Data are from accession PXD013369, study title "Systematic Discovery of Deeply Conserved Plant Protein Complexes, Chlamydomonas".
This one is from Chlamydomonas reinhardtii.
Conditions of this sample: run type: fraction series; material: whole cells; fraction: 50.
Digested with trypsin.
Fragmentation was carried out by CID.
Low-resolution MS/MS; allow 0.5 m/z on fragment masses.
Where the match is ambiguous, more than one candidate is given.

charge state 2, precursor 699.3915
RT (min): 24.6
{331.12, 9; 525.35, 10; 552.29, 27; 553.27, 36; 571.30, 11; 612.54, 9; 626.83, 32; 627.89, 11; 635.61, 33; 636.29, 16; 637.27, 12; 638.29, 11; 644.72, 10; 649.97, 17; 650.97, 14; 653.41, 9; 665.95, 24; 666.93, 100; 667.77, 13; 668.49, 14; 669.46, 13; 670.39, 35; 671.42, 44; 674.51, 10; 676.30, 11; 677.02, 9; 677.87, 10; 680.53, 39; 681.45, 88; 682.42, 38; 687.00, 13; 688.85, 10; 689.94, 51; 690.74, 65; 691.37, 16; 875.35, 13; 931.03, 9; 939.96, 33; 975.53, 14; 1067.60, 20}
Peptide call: KNGAVVNVGIDPSK [45%]
Peaks accounted for: y(3) 331.12, b(6)-17 552.29, y(13)(2+) 635.61, precursor-18(2+) 690.74, b(11) 1067.60